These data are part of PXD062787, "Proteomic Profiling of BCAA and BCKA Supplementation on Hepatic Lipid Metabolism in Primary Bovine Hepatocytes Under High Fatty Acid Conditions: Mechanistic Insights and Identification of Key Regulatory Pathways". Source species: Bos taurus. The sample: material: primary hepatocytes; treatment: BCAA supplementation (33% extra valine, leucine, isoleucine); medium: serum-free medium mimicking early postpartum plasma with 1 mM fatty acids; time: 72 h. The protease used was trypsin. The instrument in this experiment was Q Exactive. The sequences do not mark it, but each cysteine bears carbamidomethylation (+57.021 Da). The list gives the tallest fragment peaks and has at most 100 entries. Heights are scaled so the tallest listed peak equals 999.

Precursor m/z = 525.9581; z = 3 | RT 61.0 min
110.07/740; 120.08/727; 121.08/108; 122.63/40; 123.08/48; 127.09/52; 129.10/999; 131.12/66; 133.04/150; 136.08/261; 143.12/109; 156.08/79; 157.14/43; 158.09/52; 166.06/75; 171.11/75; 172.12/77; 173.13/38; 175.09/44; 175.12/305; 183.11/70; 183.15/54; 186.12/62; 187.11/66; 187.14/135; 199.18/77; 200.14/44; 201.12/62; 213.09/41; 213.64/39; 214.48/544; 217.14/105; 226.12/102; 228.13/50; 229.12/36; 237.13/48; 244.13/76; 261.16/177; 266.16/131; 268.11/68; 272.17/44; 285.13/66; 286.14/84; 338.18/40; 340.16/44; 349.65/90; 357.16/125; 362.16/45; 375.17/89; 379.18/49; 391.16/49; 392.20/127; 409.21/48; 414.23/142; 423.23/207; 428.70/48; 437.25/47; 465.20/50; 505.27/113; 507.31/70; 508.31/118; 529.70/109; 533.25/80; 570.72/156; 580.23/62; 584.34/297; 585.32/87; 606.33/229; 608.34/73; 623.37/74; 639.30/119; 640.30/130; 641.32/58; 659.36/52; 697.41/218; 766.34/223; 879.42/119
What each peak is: y1-H2O = 129.10, imm. C(cam) = 133.04, a2 = 143.12, b2 = 171.11, y2-NH3 = 244.13, y2 = 261.16, y3-NH3 = 375.17, y3 = 392.20, b4 = 414.23, y4 = 505.27, b6 = 584.34, y5 = 606.33, b7 = 697.41, y6 = 766.34
Suggested sequence: GLKDGIILCTLMNK
ID confidence: 0.99
Mods: only the fixed ones
Calculated monoisotopic mass: 1574.8524 Da
Precursor error: +0.0 ppm
Backbone bonds with an ion: 9 of 13
From protein: Calponin-2 (CNN2, Q3SYU6)
Residues: 53-66
Measured neutral mass: 1574.852 Da